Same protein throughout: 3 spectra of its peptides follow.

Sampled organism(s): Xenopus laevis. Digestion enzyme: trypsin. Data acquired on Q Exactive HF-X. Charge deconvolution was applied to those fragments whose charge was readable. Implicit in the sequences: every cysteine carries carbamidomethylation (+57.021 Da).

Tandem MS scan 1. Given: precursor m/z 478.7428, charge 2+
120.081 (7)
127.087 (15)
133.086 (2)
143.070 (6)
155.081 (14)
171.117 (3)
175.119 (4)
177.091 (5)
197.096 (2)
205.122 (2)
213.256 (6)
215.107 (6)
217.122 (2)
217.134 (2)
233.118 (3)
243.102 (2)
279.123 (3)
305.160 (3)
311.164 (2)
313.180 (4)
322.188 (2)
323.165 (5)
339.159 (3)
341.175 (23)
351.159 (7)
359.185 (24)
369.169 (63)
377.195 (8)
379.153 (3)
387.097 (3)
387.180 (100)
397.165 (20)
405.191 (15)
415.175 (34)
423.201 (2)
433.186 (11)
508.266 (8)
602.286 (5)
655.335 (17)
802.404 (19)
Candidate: GPFFWFR - 98%
Interpreted peaks:
- y5, 802.404
- y4, 655.335
- a2, 127.087
- b2, 155.081
- y3, 508.266
- Imm-F, 120.081
- y1, 175.119
- y2-NH3, 305.160
- y2, 322.188

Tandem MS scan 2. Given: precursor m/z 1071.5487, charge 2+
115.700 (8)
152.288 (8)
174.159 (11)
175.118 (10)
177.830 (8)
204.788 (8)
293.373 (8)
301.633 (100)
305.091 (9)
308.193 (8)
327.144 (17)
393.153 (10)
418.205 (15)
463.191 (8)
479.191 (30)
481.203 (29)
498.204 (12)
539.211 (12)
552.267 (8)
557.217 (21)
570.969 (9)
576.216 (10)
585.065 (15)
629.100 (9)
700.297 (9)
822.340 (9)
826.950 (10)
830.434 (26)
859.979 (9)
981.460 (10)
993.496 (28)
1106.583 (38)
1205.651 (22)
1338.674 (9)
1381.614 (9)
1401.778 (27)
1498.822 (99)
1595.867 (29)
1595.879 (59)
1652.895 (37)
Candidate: LESCGPPPVVLYGEILQDR - 99%
Interpreted peaks:
- y13, 1498.822
- y14, 1595.879
- y9, 1106.583
- y15, 1652.895
- y8, 993.496
- y12, 1401.778
- y7, 830.434
- y10, 1205.651
- y3, 418.205
- y15++, 826.950
- y1, 175.118
- SCG internal, 305.091

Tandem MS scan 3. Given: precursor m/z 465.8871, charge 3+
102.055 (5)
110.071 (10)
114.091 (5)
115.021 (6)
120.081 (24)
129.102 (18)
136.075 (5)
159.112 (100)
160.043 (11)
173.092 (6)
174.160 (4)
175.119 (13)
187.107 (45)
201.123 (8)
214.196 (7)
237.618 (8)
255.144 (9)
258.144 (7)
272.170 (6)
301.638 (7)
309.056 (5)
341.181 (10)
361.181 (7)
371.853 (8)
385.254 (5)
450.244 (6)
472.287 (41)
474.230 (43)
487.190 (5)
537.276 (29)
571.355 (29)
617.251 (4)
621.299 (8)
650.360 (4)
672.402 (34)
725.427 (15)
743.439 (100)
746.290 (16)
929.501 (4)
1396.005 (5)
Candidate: CVHGYEISQFR - 99%
Interpreted peaks:
- y4, 537.276
- Imm-F, 120.081
- b6, 746.290
- y1, 175.119
- Imm-H, 110.071
- y3, 450.244
- Imm-Y, 136.075
- Imm-E, 102.055
- y5, 650.360
- b5, 617.251

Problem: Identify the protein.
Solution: Sushi domain-containing protein (XELAEV_18040625mg, A0A974C9T9).

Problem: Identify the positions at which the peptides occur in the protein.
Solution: LESCGPPPVVLYGEILQDR (88-106), GPFFWFR (164-170), CVHGYEISQFR (184-194).

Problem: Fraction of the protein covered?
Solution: 37 of 214 amino acid residues (17%).